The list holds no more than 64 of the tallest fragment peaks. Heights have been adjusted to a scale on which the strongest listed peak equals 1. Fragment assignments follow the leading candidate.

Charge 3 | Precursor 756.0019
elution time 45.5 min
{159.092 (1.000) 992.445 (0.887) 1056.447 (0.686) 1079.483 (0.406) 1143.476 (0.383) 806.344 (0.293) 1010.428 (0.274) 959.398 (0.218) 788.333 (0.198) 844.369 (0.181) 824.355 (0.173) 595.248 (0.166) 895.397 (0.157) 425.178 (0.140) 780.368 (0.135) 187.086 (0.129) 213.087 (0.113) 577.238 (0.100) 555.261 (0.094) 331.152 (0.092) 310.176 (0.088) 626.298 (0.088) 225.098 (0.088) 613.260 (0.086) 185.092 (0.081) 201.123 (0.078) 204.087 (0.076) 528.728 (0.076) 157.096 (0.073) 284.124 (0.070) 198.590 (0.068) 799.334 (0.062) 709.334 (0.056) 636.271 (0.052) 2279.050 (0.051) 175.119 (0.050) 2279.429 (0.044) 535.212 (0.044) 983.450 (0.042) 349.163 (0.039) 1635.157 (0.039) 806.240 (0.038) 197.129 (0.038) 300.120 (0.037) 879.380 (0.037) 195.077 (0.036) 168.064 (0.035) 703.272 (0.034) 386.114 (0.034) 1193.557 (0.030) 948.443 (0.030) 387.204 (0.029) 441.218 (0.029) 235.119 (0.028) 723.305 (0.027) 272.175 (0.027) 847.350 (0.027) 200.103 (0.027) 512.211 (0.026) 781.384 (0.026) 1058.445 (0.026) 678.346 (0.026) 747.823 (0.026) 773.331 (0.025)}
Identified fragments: immonium W 159.09; y9-CH4SO 992.45; y9 1056.45; y10-CH4SO 1079.48; y10 1143.48; b8-H2O 806.34; b9 1010.43; y8 959.40; y7 844.37; b8 824.36; y8-CH4SO 895.40; int(HSAE) 425.18; y7-CH4SO 780.37; int(PD) 213.09; y4 555.26; b3-H2O 331.15; y2 310.18; y5 626.30; int(HS) 225.10; int(SP) 185.09; int(LS) 201.12; y9++ 528.73; int(SP-CO) 157.10; int(PDA) 284.12; y6-CH4SO 709.33; b6 636.27; b3 349.16; int(SPD) 300.12; b2-NH3 195.08; int(WLS) 387.20; y3 441.22; int(PH) 235.12; b7 723.31; y6 773.33
Peptide call: NPHSAESTWLSPDAM(+15.99)ANMYK (prob. 99%)
Mods: oxidation on M15
Molecular formula: C97H144N26O33S2
Monoisotopic mass: 2264.9831 Da
Error: +0.4 ppm
Matched intensity: 79%
Cleavages seen: 14 of 19
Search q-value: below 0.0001
Neutral mass: 2264.984 Da
Residues whose order the peaks leave open: N1-H3, S4-E6, Y19-K20

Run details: The sample was prepared from Schistosoma mansoni. Conditions of this sample: material: esophageal fragment; time: adult, 45 days after mouse infection. The digestion used trypsin.